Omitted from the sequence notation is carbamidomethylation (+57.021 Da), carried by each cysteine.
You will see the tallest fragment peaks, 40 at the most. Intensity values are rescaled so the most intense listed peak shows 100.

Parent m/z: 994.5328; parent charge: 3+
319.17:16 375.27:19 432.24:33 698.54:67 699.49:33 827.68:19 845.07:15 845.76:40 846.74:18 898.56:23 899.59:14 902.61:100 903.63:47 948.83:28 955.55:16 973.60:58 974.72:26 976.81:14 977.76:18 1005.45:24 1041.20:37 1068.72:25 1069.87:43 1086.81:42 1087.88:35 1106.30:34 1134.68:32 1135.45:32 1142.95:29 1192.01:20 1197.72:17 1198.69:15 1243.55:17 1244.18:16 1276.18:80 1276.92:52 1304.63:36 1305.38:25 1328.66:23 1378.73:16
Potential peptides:
1. [Delta:H(2)C(2)]-EYIPAVQAGLEDALENGVLAGFPLIDIK: strong
Modifications: an acetaldehyde adduct on the N-terminus
Error: -1.1 ppm
Bonds covered: 12 of 27
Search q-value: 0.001
Protein match: Elongation factor G (fusA, P80868)
Location: 535-562
Protein's organism: Bacillus subtilis
What each peak is:
| m/z | ion |
|---|---|
| 319.17 | b2 |
| 375.27 | y3 |
| 432.24 | b3 |
| 698.54 | y6 |
| 827.68 | b7 or y7-H2O |
| 845.76 | y7 |
| 846.74 | y7 isotope |
| 898.56 | b8 |
| 899.59 | b8 isotope |
| 902.61 | y8 |
| 903.63 | y8 isotope |
| 948.83 | b18^2+ or y18-H2O^2+ |
| 955.55 | b9 |
| 973.60 | y9 |
| 974.72 | y9 isotope |
| 1005.45 | b19^2+ or y19-H2O^2+ |
| 1068.72 | b10 or y10-H2O |
| 1086.81 | y10 |
| 1087.88 | y10 isotope |
| 1142.95 | b22^2+ |
| 1192.01 | y23^2+ |
| 1197.72 | b11 |
| 1198.69 | b11 isotope |
| 1276.18 | y25^2+ |
| 1304.63 | b25^2+ |

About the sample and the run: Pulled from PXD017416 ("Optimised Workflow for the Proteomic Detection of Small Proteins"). The sample derives from Bacillus subtilis subsp. subtilis str. 168. Digestion: trypsin. Dissociation method: CID. Low-resolution MS/MS; allow 0.5 m/z on fragment masses.